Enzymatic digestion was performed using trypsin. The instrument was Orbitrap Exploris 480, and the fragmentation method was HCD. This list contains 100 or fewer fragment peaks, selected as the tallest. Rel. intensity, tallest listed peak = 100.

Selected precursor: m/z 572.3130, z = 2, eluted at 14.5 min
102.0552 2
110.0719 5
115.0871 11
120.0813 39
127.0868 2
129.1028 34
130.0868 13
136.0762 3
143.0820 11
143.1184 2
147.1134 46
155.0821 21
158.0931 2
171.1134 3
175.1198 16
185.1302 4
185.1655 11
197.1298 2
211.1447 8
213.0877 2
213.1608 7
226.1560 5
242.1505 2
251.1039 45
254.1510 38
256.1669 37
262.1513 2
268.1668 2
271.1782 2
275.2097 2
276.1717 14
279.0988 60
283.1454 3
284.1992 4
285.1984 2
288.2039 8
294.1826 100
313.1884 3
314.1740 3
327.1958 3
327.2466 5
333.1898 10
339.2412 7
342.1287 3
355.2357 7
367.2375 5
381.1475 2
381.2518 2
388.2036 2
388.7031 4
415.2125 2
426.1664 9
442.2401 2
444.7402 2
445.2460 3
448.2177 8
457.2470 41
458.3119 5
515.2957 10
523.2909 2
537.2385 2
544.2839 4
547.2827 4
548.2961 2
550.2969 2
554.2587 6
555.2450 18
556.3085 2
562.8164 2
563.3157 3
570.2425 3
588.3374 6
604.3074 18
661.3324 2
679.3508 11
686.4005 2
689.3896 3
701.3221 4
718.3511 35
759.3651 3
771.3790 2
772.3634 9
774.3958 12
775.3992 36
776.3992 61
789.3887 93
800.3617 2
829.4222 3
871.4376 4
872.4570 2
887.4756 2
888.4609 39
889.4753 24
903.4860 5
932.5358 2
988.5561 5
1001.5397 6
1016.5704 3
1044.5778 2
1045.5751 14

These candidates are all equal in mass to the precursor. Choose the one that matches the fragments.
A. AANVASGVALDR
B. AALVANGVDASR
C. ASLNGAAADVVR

B, peptide AALVANGVDASR. Matching the b and y ions to the spectrum gives 3 for A, 13 for B and 2 for C.

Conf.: 0.99
Fragment ions: 115.0871 (a2), 143.0820 (b2), 158.0931 (y1-NH3), 175.1198 (y1), 256.1669 (b3), 262.1513 (y2), 284.1992 (int ALV), 333.1898 (y3), 355.2357 (b4), 448.2177 (y4), 523.2909 (b6-NH3), 547.2827 (y5), 604.3074 (y6), 701.3221 (y7-NH3), 718.3511 (y7), 771.3790 (y8-H2O), 772.3634 (y8-NH3), 789.3887 (y8), 871.4376 (y9-NH3), 888.4609 (y9), 1001.5397 (y10)